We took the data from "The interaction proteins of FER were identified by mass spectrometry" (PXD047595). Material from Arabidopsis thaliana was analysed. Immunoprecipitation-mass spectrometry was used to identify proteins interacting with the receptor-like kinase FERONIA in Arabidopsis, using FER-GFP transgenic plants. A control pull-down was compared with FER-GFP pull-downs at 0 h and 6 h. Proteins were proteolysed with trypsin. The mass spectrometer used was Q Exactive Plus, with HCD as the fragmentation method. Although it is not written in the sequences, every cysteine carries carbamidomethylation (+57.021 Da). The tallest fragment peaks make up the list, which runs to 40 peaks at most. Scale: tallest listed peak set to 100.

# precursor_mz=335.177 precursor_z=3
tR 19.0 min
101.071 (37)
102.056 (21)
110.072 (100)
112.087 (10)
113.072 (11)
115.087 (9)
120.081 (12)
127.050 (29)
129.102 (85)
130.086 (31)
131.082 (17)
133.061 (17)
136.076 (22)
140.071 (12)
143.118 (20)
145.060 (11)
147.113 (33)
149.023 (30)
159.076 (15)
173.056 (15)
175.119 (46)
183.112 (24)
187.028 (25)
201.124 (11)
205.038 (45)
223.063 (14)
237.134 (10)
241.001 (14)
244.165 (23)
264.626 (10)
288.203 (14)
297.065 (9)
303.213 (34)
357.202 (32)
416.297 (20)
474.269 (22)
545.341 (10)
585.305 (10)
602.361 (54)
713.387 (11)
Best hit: TGDQGEIRK
Estimated probability: 0.99
Modified residues: none
Elemental formula: C40H70N14O16
Monoisotopic mass: 1002.5094 Da
Order not fixed by the main ion series: T1-G2, D3-Q4
Peak identities:
101.071 (37) [Q immonium]
102.056 (21) [E immonium]
110.072 (100) [?]
112.087 (10) [R-NH3 immonium]
113.072 (11) [?]
115.087 (9) [?]
120.081 (12) [?]
127.050 (29) [?]
129.102 (85) [y1-H2O]
130.086 (31) [y1-NH3]
131.082 (17) [a2]
133.061 (17) [?]
136.076 (22) [?]
140.071 (12) [?]
143.118 (20) [?]
145.060 (11) [?]
147.113 (33) [y1]
149.023 (30) [?]
159.076 (15) [b2]
173.056 (15) [?]
175.119 (46) [?]
183.112 (24) [?]
187.028 (25) [?]
201.124 (11) [?]
205.038 (45) [?]
223.063 (14) [?]
237.134 (10) [?]
241.001 (14) [?]
244.165 (23) [?]
264.626 (10) [?]
288.203 (14) [?]
297.065 (9) [?]
303.213 (34) [y2]
357.202 (32) [y6-NH3++]
416.297 (20) [y3]
474.269 (22) [?]
545.341 (10) [y4]
585.305 (10) [?]
602.361 (54) [y5]
713.387 (11) [y6-NH3]